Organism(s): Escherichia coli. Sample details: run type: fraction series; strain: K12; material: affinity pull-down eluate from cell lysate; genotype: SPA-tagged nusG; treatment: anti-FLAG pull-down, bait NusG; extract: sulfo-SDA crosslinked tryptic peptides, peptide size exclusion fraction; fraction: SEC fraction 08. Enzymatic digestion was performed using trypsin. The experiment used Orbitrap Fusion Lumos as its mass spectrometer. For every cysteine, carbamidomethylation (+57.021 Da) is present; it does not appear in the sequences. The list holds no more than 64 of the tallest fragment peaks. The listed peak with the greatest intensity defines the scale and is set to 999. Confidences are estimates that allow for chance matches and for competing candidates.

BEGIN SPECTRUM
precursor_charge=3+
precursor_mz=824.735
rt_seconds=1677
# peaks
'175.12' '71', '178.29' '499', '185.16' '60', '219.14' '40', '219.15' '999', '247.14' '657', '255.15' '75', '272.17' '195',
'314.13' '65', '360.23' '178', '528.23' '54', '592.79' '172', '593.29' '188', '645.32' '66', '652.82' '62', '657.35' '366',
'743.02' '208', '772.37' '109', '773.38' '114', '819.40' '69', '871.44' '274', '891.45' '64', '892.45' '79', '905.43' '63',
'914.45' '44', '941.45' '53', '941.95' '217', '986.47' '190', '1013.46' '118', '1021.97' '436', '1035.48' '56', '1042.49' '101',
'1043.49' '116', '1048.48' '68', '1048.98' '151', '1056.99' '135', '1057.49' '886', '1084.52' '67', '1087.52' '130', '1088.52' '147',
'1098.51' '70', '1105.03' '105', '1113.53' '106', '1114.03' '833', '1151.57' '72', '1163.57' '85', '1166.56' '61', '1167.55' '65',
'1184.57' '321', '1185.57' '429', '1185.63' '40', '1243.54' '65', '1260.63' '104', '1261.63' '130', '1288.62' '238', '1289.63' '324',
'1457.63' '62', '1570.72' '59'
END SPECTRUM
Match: FVIACGSRPYHPTDVDFTHPR
Conf.: confident, 99%
Chemical formula: C111H162N32O31S
Theoretical neutral mass: 2471.1804 Da
Explained intensity: 57%
Bond coverage: 13 of 20
Protein match: Soluble pyridine nucleotide transhydrogenase (sthA, Q8X727)
Residues whose order the peaks leave open: F1-V2, A4-C5, G6-R8, P9-Y10, F17-H19
Fragment assignments:
| m/z | ion |
|---|---|
| 175.12 | y1 |
| 272.17 | y2 |
| 657.35 | y5 |
| 772.37 | y6 |
| 871.44 | y7 |
| 986.47 | y8 |
| 1087.52 | y9 |
| 1184.57 | y10 |
| 592.79 | y10^2+ |
| 941.45 | y16^2+ |
| 1056.99 | y18^2+ |
| 1113.53 | y19^2+ |
| 247.14 | b2 |
| 360.23 | b3 |
| 891.45 | b8 |
| 1151.57 | b10 |
| 1288.62 | b11 |
| 255.15 | y2-17 |
| 1166.56 | y10-18 |
| 1167.55 | y10-17 |
| 1048.48 | y18-17^2+ |
| 219.15 | a2 |
| 1260.63 | a11 |
| 314.13 | internal PTD |
| 528.23 | internal PTDVD |
| 593.29 | y10^2+ isotope |
| 1048.98 | y18-17^2+ isotope |
| 1088.52 | y9 isotope |
| 1185.57 | y10 isotope |
| 1261.63 | a11 isotope |
| 1289.63 | b11 isotope |